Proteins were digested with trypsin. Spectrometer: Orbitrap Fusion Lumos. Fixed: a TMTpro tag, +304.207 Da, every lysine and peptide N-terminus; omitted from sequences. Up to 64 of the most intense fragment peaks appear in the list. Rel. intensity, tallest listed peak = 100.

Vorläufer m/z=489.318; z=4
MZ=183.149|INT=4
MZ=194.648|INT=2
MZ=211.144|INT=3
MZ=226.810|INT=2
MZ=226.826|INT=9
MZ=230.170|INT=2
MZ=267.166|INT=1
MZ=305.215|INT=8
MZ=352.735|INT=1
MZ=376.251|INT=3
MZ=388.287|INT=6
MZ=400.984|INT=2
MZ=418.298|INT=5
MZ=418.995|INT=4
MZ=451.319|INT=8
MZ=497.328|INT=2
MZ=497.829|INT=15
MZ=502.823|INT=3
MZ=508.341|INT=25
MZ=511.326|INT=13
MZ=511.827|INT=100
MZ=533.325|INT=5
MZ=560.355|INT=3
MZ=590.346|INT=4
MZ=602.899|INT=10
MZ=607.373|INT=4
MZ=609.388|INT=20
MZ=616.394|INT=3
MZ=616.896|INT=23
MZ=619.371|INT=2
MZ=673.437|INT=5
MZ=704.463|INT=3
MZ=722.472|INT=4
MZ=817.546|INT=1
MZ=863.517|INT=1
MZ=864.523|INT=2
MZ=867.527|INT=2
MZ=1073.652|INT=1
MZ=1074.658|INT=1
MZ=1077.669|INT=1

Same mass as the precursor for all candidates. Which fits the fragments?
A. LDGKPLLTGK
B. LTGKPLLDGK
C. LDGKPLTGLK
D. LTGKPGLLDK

Candidate A: LDGKPLLTGK.

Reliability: firm
Peaks accounted for:
- 451.32: y1
- 508.34: y2
- 609.39: y3
- 722.47: y4
- 418.30: b1
- 533.33: b2
- 590.35: b3
- 511.83: b4^2
- 560.36: b5^2
- 616.90: b6^2
- 673.44: b7^2
- 704.46: y4-H2O
- 352.74: y4-H2O^2
- 817.55: y5-H2O
- 502.82: b4-H2O^2
- 183.15: internal PL-CO
- 211.14: internal PL
- 305.22: tag ion